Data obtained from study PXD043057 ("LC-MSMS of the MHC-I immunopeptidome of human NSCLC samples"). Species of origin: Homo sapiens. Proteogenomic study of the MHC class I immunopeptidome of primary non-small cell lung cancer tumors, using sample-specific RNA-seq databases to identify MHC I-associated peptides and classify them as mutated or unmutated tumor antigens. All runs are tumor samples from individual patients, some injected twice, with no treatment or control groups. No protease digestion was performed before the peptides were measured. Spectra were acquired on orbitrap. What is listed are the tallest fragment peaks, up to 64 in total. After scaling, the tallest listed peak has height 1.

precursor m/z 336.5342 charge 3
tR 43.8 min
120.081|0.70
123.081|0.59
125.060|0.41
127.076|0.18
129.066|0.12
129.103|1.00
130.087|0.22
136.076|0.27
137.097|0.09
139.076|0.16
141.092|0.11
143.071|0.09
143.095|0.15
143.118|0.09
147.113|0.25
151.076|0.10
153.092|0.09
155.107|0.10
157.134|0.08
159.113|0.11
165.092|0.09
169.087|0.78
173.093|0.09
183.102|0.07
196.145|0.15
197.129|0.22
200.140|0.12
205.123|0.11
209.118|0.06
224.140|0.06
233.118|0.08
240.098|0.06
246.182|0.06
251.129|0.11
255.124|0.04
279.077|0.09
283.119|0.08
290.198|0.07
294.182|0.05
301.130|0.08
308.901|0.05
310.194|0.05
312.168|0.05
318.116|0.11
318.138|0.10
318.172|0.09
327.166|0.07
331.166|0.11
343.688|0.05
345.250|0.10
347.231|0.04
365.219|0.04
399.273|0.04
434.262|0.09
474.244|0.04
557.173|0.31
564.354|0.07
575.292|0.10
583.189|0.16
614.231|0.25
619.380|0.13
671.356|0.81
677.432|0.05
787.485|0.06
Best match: QLFGKSTVK, very strong, 99%
Mods: none
Formula: C46H78N12O13
Error: -0.4 ppm
Matched intensity: 25%
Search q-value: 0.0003
From protein: Dual specificity protein phosphatase 14 (DUSP14, O95147)
Residues: 164-172
Organism: Homo sapiens
Observed mass: 1006.581 Da
Annotated peaks:
120.081|0.70 = immonium F
123.081|0.59 = n/a
125.060|0.41 = n/a
127.076|0.18 = n/a
129.066|0.12 = n/a
129.103|1.00 = y1-H2O
130.087|0.22 = y1-NH3
136.076|0.27 = n/a
137.097|0.09 = n/a
139.076|0.16 = n/a
141.092|0.11 = n/a
143.071|0.09 = n/a
143.095|0.15 = n/a
143.118|0.09 = n/a
147.113|0.25 = y1
151.076|0.10 = n/a
153.092|0.09 = n/a
155.107|0.10 = n/a
157.134|0.08 = n/a
159.113|0.11 = n/a
165.092|0.09 = n/a
169.087|0.78 = n/a
173.093|0.09 = n/a
183.102|0.07 = n/a
196.145|0.15 = n/a
197.129|0.22 = n/a
200.140|0.12 = n/a
205.123|0.11 = n/a
209.118|0.06 = n/a
224.140|0.06 = b2-H2O
233.118|0.08 = n/a
240.098|0.06 = n/a
246.182|0.06 = y2
251.129|0.11 = n/a
255.124|0.04 = n/a
279.077|0.09 = n/a
283.119|0.08 = n/a
290.198|0.07 = n/a
294.182|0.05 = n/a
301.130|0.08 = n/a
308.901|0.05 = n/a
310.194|0.05 = y6++
312.168|0.05 = n/a
318.116|0.11 = n/a
318.138|0.10 = n/a
318.172|0.09 = n/a
327.166|0.07 = n/a
331.166|0.11 = n/a
343.688|0.05 = n/a
345.250|0.10 = n/a
347.231|0.04 = y3
365.219|0.04 = n/a
399.273|0.04 = n/a
434.262|0.09 = y4
474.244|0.04 = n/a
557.173|0.31 = n/a
564.354|0.07 = n/a
575.292|0.10 = n/a
583.189|0.16 = n/a
614.231|0.25 = n/a
619.380|0.13 = y6
671.356|0.81 = n/a
677.432|0.05 = n/a
787.485|0.06 = n/a